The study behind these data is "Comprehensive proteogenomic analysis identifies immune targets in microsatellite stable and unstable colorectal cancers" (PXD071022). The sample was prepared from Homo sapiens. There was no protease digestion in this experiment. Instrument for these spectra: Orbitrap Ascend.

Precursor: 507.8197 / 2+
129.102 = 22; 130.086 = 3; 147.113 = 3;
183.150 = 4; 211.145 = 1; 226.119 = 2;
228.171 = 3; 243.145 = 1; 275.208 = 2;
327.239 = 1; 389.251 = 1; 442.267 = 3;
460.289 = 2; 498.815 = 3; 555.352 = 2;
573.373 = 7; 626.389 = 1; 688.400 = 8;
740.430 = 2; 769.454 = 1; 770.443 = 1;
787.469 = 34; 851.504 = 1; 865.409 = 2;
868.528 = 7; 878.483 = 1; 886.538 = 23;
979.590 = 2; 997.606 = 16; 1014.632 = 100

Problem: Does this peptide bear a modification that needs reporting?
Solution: No, nothing to report.

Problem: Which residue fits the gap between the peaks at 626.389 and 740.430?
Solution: The interval measures 114.041 and matches asparagine (N), residue mass 114.043.

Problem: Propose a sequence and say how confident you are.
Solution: KVVDLANKK
How sure: 99%
Not ruled out: none in contention

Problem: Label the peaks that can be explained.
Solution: {"y1 +K": 147.113, "y2 +K": 275.208, "y3 +N": 389.251, "y4 +A": 460.289, "y5 +L": 573.373, "y6 +D": 688.400, "y7 +V": 787.469, "y8 +V": 886.538, "b2 +KV": 228.171, "b3 +V": 327.239, "b4 +D": 442.267, "b5 +L": 555.352, "b6 +A": 626.389, "b7 +N": 740.430, "b8 +K": 868.528, "y1-H2O": 129.102, "y1-NH3": 130.086, "y7-H2O": 769.454, "y7-NH3": 770.443, "b2-NH3": 211.145, "b8-NH3": 851.504, "precursor-H2O++": 498.815, "precursor": 1014.632, "NK internal": 243.145}

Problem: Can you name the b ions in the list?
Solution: b2, b3, b4, b5, b6, b7 and b8.

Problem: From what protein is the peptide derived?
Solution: Epithelial splicing regulatory protein 1 (ESRP1, Q6NXG1), residues 36 to 44.

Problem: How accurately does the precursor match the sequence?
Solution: The theoretical m/z is 507.8189, which gives an error of +1.5 ppm.